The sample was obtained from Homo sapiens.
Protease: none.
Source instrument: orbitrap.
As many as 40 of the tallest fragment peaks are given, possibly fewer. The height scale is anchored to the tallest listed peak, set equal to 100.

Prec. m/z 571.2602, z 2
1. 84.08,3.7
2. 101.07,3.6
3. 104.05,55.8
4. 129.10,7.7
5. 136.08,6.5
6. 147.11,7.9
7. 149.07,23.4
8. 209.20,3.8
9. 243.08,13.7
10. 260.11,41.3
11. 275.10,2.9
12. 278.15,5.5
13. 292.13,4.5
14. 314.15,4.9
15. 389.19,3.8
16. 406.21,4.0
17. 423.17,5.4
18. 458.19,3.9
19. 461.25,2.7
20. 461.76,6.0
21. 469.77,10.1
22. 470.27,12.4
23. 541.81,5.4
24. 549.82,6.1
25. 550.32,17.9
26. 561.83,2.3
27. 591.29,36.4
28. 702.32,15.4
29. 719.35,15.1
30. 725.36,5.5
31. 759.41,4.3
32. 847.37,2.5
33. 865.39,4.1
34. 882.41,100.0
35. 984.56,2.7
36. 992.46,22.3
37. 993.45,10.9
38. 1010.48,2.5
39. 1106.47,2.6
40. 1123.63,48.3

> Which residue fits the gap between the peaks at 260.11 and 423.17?
A residue mass of 163.06, that of tyrosine (Y), matches the observed gap of 163.06.

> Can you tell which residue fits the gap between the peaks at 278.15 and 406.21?
With a residue mass of 128.06, glutamine (Q) matches the gap of 128.06.

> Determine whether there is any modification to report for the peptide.
No, none.

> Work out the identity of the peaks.
147.11 y(1) +K, 278.15 y(2) +M, 406.21 y(3) +Q, 591.29 y(5) +GQ, 719.35 y(6) +Q, 882.41 y(7) +Y, 1010.48 y(8) +Q, 260.11 b(2) +MQ, 423.17 b(3) +Y, 129.10 y(1)-H2O, 389.19 y(3)-NH3, 702.32 y(6)-NH3, 865.39 y(7)-NH3, 993.45 y(8)-NH3, 243.08 b(2)-NH3, 292.13 int(QY), 314.15 int(QGQ), 84.08 imm. K-NH3, 101.07 imm. Q, 104.05 imm. M, 136.08 imm. Y

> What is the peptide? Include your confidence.
MQYQGQQMK, confident, 99%

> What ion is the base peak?
The identity of the m/z 882.41 peak is y(7): the last 7 residues (YQGQQMK), charge 1+.